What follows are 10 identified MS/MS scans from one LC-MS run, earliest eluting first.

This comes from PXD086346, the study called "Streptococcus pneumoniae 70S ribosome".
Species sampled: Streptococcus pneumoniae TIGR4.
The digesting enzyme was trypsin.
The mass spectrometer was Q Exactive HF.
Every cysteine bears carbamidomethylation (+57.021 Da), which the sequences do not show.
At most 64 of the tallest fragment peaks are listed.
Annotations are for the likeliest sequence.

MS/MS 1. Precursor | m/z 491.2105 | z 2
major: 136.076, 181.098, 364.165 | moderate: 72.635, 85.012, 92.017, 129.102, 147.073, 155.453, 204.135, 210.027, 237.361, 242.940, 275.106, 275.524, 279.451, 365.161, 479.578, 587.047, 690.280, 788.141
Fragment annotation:
* 204.135 = y2 +GK
* 364.165 = y3 +C
* 690.280 = y5 +YY
* 129.102 = y1-H2O
* 275.106 = b2-NH3
* 136.076 = imm. Y
Putative peptide: YQYYCGK
Match confidence: 95%
Also possible: none close
Explained intensity: 53%
Bonds covered: 3 of 6
Observed mass: 980.406 Da
Stretches of unproven order: Y1-Q2, G6-K7

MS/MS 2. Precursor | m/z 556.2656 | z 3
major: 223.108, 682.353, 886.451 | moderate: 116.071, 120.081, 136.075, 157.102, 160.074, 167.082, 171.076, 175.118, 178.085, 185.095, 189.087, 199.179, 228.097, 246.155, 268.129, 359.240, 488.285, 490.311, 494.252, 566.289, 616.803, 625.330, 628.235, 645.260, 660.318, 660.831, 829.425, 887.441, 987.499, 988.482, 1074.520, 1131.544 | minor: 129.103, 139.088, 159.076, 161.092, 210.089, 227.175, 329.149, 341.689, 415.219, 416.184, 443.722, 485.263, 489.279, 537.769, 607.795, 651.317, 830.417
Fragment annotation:
* 175.118 = y1 +R
* 246.155 = y2 +A
* 359.240 = y3 +I
* 488.285 = y4 +E
* 625.330 = y5 +H
* 682.353 = y6 +G
* 341.689 = y6^2+
* 829.425 = y7 +F
* 415.219 = y7^2+
* 886.451 = y8 +G
* 443.722 = y8^2+
* 987.499 = y9 +T
* 494.252 = y9^2+
* 1074.520 = y10 +S
* 537.769 = y10^2+
* 1131.544 = y11 +G
* 566.289 = y11^2+
* 616.803 = y12^2+ +T
* 660.318 = y13^2+ +S
* 607.795 = y12-H2O^2+
* 651.317 = y13-H2O^2+
* 223.108 = a2
* 159.076 = internal-TG
* 161.092 = internal-ST-CO
* 171.076 = internal-ST-H2O
* 189.087 = internal-ST
* 120.081 = imm. F
* 136.075 = imm. Y
Putative peptide: SYPSTGSTGFGHEIAR
Match confidence: 99%
Also possible: none close
Explained intensity: 68%
Bonds covered: 13 of 15
Observed mass: 1665.775 Da
Stretches of unproven order: S1-P3

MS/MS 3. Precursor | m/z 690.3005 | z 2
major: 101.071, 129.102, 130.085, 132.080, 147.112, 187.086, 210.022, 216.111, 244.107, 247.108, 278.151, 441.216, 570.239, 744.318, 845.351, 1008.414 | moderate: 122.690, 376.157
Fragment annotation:
* 147.112 = y1 +K
* 278.151 = y2 +M
* 441.216 = y3 +Y
* 744.318 = y6 +SSE
* 1008.414 = y8 +YT
* 244.107 = b2 +GW
* 129.102 = y1-H2O
* 130.085 = y1-NH3
* 216.111 = a2
* 101.071 = imm. Q
Putative peptide: GWQYTSSEYMK
Match confidence: 99%
Also possible: none close
Explained intensity: 64%
Bonds covered: 6 of 10
Observed mass: 1378.586 Da
Stretches of unproven order: G1-W2, Y4-T5, S6-E8

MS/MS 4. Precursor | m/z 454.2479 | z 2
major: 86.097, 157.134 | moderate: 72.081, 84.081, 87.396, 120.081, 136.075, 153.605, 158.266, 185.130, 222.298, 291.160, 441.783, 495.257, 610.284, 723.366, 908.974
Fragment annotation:
* 495.257 = y5
* 610.284 = y6 +D
* 723.366 = y7 +L
* 185.130 = b2 +AI
* 157.134 = a2
* 84.081 = imm. K-NH3
* 86.097 = imm. L/I
* 120.081 = imm. F
Putative peptide: AILDGFGSK
Match confidence: 90%
Also possible: none close
Explained intensity: 80%
Bonds covered: 3 of 8
Observed mass: 906.481 Da
Stretches of unproven order: A1-I2, G5-K9

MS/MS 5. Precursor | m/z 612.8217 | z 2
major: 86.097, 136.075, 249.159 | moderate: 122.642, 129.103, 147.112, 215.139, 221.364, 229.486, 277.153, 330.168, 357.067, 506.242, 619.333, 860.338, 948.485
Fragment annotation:
* 147.112 = y1 +K
* 506.242 = y4 +EET
* 619.333 = y5 +I
* 948.485 = y8 +TDL
* 277.153 = b2 +YL
* 129.103 = y1-H2O
* 249.159 = a2
* 215.139 = internal-LT
* 86.097 = imm. L/I
* 136.075 = imm. Y
Putative peptide: YLTDLIEETK
Match confidence: 90%
Also possible: none close
Explained intensity: 84%
Bonds covered: 4 of 9
Observed mass: 1223.629 Da
Stretches of unproven order: Y1-L2, T3-L5, E7-T9

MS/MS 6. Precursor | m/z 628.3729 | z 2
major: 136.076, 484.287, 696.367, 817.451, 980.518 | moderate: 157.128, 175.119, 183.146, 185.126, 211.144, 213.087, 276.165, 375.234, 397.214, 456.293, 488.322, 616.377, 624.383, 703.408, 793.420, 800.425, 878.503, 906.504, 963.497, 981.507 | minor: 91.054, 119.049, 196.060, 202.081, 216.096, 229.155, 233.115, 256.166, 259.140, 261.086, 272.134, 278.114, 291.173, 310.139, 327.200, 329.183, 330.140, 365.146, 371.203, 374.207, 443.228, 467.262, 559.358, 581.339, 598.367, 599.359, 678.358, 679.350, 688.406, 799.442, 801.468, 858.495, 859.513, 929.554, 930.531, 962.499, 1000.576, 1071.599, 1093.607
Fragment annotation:
* 175.119 = y1 +R
* 559.358 = y5
* 688.406 = y6 +E
* 801.468 = y7 +L
* 858.495 = y8 +G
* 929.554 = y9 +A
* 1000.576 = y10 +A
* 1071.599 = y11 +A
* 185.126 = b2 +AL
* 256.166 = b3 +A
* 327.200 = b4 +A
Putative peptide: ALAAAGLEVTAIR
Match confidence: 90%
Also possible: none close
Explained intensity: 9%
Bonds covered: 8 of 12
Observed mass: 1254.731 Da
Stretches of unproven order: A1-L2, V9-I12
Likely interfering peptide: RDVLPDPLYNSQLVTR (3+), giving b2 272.134, y2 276.165, b3 371.203, y3 375.234, b4 484.287, b5 581.339, y5 616.377, b6 696.367, y6 703.408, b7 793.420, y7 817.451, b8 906.504, y8 980.518

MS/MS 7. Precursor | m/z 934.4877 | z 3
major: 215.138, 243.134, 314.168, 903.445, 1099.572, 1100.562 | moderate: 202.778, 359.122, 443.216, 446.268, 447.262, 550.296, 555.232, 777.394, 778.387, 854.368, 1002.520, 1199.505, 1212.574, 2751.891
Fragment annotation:
* 446.268 = y4
* 903.445 = y8
* 1002.520 = y9 +V
* 1099.572 = y10 +P
* 550.296 = y10^2+
* 243.134 = b2 +LE
* 314.168 = b3 +A
* 443.216 = y8-H2O^2+
* 215.138 = a2
* 359.122 = internal-NDE
Putative peptide: LEALEEKKEELYNLPVNDEVEAVK
Match confidence: 90%
Also possible: none close
Explained intensity: 65%
Bonds covered: 6 of 23
Observed mass: 2800.441 Da
Stretches of unproven order: L1-E2, L4-L14, N17-V20, E21-K24

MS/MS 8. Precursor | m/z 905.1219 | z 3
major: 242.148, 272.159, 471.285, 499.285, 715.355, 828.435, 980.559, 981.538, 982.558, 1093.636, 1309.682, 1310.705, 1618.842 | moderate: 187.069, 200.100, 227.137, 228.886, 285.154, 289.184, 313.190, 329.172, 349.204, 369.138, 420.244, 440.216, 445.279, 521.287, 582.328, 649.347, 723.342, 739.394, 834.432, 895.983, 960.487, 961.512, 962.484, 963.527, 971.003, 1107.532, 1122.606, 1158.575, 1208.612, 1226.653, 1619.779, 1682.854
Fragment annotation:
* 349.204 = y3 +TTK
* 420.244 = y4 +A
* 521.287 = y5 +T
* 649.347 = y6 +Q
* 960.487 = y9 +PVD
* 1107.532 = y10 +M[Oxidation]
* 1682.854 = y15
* 272.159 = b3 +SAL
* 1618.842 = y15-CH4SO
Putative peptide: SALQAEGVQFPIHLDM[Oxidation]PVDQTATTK
Match confidence: 90%
Also possible: none close
Explained intensity: 19%
Bonds covered: 8 of 24
Observed mass: 2712.344 Da
Stretches of unproven order: S1-L3, Q4-F10, P11-D15, P17-D19, T23-K25

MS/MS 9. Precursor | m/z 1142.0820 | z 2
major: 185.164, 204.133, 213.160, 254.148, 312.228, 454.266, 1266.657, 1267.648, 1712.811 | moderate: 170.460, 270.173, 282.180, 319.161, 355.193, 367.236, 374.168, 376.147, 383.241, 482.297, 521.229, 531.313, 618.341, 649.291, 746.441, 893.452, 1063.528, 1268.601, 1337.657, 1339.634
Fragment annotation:
* 204.133 = y2 +GK
* 319.161 = y3 +D
* 531.313 = y5 +LV
* 618.341 = y6 +S
* 1337.657 = y12
* 1712.811 = y15 +PDY
* 213.160 = b2 +LV
* 312.228 = b3 +V
* 185.164 = a2
* 374.168 = internal-PFE
* 376.147 = internal-PDY
Putative peptide: LVVATSPDYAPFEFQSLVDGK
Match confidence: 90%
Also possible: none close
Explained intensity: 46%
Bonds covered: 8 of 20
Observed mass: 2282.149 Da
Stretches of unproven order: L1-V2, A4-S6, P7-Y9, A10-Q15, L17-V18, G20-K21

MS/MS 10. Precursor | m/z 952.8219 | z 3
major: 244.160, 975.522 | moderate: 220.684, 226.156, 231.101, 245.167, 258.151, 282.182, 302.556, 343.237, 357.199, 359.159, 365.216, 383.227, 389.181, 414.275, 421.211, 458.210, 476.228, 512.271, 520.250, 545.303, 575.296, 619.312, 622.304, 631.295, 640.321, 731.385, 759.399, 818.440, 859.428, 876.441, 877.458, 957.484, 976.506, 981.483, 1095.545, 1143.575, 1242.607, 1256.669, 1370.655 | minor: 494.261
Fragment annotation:
* 343.237 = y3 +VPK
* 414.275 = y4 +A
* 545.303 = y5 +M
* 818.440 = y8 +SSV
* 1095.545 = y10 +NY
* 1242.607 = y11 +F
* 1370.655 = y12 +Q
* 421.211 = b3 +EKY
* 876.441 = b7
* 975.522 = b8 +V
* 1256.669 = b11 +PAL
* 226.156 = y2-H2O
* 357.199 = y7-H2O^2+
* 859.428 = b7-NH3
* 282.182 = internal-PAL
* 383.227 = internal-PALT
* 389.181 = internal-SVMA
* 512.271 = internal-PALTE
Putative peptide: EKYLNEVVPALTEQFNYSSVMAVPK
Match confidence: 90%
Also possible: none close
Explained intensity: 42%
Bonds covered: 11 of 24
Observed mass: 2855.444 Da
Stretches of unproven order: E1-Y3, L4-V7, P9-L11, T12-E13, N16-Y17, S18-V20, V23-K25